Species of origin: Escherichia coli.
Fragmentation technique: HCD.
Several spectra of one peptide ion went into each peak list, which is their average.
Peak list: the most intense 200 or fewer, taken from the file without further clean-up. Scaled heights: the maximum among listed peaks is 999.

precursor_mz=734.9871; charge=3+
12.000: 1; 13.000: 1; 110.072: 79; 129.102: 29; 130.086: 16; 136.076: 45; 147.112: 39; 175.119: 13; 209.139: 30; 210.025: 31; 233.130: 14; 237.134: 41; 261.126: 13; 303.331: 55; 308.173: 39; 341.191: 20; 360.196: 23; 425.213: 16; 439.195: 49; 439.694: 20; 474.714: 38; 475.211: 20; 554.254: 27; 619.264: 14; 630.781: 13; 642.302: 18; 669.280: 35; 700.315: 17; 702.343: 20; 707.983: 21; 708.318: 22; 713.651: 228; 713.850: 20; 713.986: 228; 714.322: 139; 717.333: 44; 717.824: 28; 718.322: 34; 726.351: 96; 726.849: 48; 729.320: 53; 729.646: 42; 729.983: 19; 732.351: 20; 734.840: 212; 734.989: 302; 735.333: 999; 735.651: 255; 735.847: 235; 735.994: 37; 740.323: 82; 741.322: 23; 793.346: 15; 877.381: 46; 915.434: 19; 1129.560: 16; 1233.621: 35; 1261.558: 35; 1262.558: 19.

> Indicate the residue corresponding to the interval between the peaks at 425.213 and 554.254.
gap=129.041; residue=glutamate (E); residue mass=129.043

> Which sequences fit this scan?
YRNQGLSM[Oxidation]SSDAHADEYSR
Estimated probability: 0.99

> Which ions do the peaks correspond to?
  110.072 H immonium
  136.076 Y immonium
  175.119 y1
  425.213 y3
  439.195 y7++
  439.694 y7++ M+1
  474.714 y8++
  475.211 y8++ M+1
  554.254 y4
  619.264 y11++
  669.280 y5
  713.651 precursor-CH4SO+++
  713.986 precursor-CH4SO+++ M+1
  714.322 precursor-CH4SO+++ M+2
  729.320 precursor-NH3+++
  729.646 precursor-NH3+++ M+1
  729.983 precursor-NH3+++ M+2
  734.989 precursor+++
  740.323 y6
  741.322 y6 M+1
  877.381 y7

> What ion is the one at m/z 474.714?
The peak at m/z 474.714 is assigned to y8++, which represents the last 8 residues (AHADEYSR), charge 2+.

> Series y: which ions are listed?
y1, y3, y4, y5, y6, y7, y8 and y11.